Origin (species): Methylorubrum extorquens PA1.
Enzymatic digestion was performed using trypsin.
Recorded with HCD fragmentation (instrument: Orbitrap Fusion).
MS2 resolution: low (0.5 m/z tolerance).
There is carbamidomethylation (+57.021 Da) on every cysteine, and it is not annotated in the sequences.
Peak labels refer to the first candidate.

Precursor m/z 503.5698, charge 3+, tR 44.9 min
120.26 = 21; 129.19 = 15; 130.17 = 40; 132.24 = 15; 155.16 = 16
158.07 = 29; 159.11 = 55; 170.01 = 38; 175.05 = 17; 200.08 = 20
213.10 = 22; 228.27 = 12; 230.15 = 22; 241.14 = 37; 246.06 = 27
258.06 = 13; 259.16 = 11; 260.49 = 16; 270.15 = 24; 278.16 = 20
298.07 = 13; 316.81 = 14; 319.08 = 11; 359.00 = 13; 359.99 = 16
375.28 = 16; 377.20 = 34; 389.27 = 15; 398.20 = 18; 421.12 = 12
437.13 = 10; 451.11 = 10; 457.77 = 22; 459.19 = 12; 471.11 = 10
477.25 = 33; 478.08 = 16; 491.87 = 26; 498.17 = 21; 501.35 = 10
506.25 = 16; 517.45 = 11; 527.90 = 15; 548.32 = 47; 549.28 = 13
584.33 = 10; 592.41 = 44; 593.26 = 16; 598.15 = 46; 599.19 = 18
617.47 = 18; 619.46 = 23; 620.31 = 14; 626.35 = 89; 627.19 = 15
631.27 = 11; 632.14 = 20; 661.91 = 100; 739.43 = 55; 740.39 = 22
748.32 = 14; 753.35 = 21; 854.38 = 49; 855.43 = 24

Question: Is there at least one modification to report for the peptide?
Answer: None to report.

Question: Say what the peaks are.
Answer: 175.05 is y1, 246.06 is y2, 377.20 is y3, 592.41 is y6, 739.43 is y7, 854.38 is y8, 491.87 is y9 2+, 598.15 is y11 2+, 626.35 is y12 2+, 661.91 is y13 2+, 258.06 is b2, 459.19 is b8 2+, 230.15 is a2, 158.07 is y1-NH3 or b3 2+, 120.26 is immonium F, 159.11 is immonium W, 593.26 is y6 M+1, 740.39 is y7 M+1, 855.43 is y8 M+1

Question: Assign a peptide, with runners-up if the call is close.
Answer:
* WAGPDKDFSGAMAR | almost certain, 99%

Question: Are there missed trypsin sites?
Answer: Missed sites: 1, after K6.

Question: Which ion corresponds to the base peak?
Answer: What appears at m/z 661.91 is y13 2+, namely the last 13 residues (AGPDKDFSGAMAR), charge 2+.

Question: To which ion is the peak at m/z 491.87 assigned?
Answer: For m/z 491.87, the assignment is y9 2+: the last 9 residues (KDFSGAMAR), charge 2+.

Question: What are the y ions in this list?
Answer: y1, y2, y3, y6, y7, y8, y9, y11, y12 and y13.